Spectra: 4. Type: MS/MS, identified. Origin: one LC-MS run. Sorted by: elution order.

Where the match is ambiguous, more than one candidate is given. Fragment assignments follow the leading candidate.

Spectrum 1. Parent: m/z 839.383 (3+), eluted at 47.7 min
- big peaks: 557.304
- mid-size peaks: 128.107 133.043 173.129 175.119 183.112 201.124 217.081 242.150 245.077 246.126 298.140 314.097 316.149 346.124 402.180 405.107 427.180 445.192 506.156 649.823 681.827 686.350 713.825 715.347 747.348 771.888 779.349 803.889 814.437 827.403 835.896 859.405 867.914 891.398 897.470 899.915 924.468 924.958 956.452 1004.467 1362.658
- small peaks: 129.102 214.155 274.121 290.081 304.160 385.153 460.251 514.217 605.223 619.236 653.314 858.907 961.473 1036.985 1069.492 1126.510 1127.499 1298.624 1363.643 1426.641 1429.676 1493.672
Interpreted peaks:
ion	m/z
y1+ +R	175.119
y2+ +E	304.160
y4+ +GV	460.251
y5+ +P	557.304
y6+ +E	686.350
y7+ +K	814.437
y8+ +M[Oxidation]	961.473
y13+	1426.641
y13++	713.825
y14++ +M	779.349
y15++ +I	835.896
y16++ +Q	899.915
y17++ +I	956.452
b2+ +VT	201.124
b3+ +D	316.149
b4+ +E	445.192
b5+ +C[Carbamidomethyl]	605.223
y13-CH4SO++	681.827
y14-CH4SO++	747.348
y15-CH4SO++	803.889
y16-CH4SO++	867.914
y16-NH3++	891.398
b2-H2O+	183.112
b3-H2O+	298.140
b4-H2O+	427.180
a2+	173.129
int. IQ-CO	214.155
int. TD	217.081
int. IQ	242.150
int. DE	245.077
int. C[Carbamidomethyl]I-CO	246.126
int. C[Carbamidomethyl]I	274.121
int. EC[Carbamidomethyl]	290.081
int. TDE	346.124
int. C[Carbamidomethyl]IQ	402.180
int. DEC[Carbamidomethyl]	405.107
int. TDEC[Carbamidomethyl]	506.156
imm C(cam)	133.043
Proposed sequence: VTDEC[Carbamidomethyl]IQIMGGM[Oxidation]GFM[Oxidation]KEPGVER, 99%
Formula: C104H170N28O36S4
Bond coverage: 15 of 21
Protein match: Very long-chain specific acyl-CoA dehydrogenase, mitochondrial (ACADVL, P49748)
Observed mass: 2515.127 Da

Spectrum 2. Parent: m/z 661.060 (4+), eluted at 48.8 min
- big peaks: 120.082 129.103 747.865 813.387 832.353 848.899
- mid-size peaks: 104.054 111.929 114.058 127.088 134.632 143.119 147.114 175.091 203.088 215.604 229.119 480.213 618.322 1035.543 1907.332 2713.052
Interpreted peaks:
ion	m/z
y1+ +K	147.114
y4+ +DSM	480.213
y9+	1035.543
y11++ +AE	618.322
y14++ +GSD	747.865
y15++ +M	813.387
y16++ +A	848.899
b7+	832.353
y1-H2O+	129.103
int. VE	229.119
imm M	104.054
Proposed sequence: LC[Carbamidomethyl]SVEQDLAMGSDAEGEKIKDSMK, 90%
Formula: C107H181N29O42S3
Bond coverage: 8 of 23
Protein match: Syntaxin-binding protein 2 (STXBP2, Q15833)
Observed mass: 2640.211 Da

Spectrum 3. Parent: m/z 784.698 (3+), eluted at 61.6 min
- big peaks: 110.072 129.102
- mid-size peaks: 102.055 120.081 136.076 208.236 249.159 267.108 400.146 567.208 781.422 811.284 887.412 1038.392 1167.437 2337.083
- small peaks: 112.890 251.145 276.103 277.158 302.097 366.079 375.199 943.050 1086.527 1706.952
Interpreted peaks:
ion	m/z
y3+ +HED	400.146
y7+	887.412
y9+ +AK	1086.527
b3+ +DGE	302.097
b5+ +QH	567.208
b7+ +ED	811.284
b9+ +LN	1038.392
b10+ +E	1167.437
int. IH	251.145
int. HE	267.108
int. LFN	375.199
imm E	102.055
imm H	110.072
imm F	120.081
Proposed sequence: DGEQHEDLNEVAKLFNIHED, 90%
Formula: C100H150N28O38
Bond coverage: 8 of 19
Protein match: Apoptosis-inducing factor 1, mitochondrial (AIFM1, O95831)
Observed mass: 2351.072 Da

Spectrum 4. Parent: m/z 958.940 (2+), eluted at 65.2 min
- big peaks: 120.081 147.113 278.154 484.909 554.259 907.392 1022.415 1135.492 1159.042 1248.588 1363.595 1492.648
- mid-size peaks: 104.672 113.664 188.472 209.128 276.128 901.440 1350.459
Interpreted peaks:
ion	m/z
y1+ +K	147.113
y2+ +M	278.154
y4+ +EF	554.259
y14++	901.440
b7+	907.392
b8+ +D	1022.415
b9+ +L	1135.492
b10+ +I	1248.588
b11+ +D	1363.595
b12+ +E	1492.648
imm F	120.081
Proposed sequence: DRTQQYDDLIDEFMK, 99%
Formula: C82H125N21O30S
Bond coverage: 9 of 14
Protein match: NAD-dependent malic enzyme, mitochondrial (ME2, P23368)
Observed mass: 1915.865 Da

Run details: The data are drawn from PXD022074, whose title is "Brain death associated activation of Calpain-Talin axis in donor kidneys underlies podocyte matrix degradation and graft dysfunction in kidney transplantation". This one is from Homo sapiens. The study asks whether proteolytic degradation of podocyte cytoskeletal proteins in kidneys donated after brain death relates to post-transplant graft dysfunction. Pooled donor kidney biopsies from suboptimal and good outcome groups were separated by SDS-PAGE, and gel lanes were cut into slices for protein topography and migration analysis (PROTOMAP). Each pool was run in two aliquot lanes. Experimental condition: run type: fraction series; material: kidney cortex biopsy, pooled; fraction: gel slice 11. Proteins were digested with trypsin. The instrument was Q Exactive HF.